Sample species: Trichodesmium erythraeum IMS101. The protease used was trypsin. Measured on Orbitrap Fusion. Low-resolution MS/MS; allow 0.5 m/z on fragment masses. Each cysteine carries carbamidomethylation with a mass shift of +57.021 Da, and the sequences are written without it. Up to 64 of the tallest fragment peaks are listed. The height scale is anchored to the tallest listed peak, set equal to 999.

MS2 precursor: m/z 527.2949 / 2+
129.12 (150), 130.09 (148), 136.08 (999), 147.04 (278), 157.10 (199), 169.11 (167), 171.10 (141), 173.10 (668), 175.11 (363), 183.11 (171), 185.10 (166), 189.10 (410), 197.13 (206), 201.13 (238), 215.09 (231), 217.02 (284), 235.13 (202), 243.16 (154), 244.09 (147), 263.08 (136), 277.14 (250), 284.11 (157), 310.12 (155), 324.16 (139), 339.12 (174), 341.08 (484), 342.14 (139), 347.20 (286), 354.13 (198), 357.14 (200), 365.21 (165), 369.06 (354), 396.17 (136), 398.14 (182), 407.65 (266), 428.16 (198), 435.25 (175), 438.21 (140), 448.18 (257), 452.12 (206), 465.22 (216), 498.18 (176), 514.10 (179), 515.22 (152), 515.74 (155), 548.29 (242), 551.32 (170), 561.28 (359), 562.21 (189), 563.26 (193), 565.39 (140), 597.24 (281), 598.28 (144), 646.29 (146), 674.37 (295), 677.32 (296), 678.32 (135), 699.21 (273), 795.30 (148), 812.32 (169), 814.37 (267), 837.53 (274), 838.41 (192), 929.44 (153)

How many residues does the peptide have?
Its length is 9 residues.

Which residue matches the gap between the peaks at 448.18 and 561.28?
A gap of 113.10 fits leucine or isoleucine (L/I), residue mass 113.08.

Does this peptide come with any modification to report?
No reportable modification.

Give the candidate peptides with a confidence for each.
SEYLLTSLK
Match probability: 0.99

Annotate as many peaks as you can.
136.08 immonium Y, 147.04 y1, 189.10 a2, 217.02 b2, 347.20 y3, 448.18 y4, 561.28 y5, 674.37 y6, 837.53 y7

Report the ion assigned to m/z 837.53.
Identity of m/z 837.53: y7 - the last 7 residues (YLLTSLK), charge 1+.

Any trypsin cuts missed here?
Zero missed sites.

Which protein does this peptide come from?
Uncharacterized protein (Tery_4246, Q10WX8), residues 125 to 133.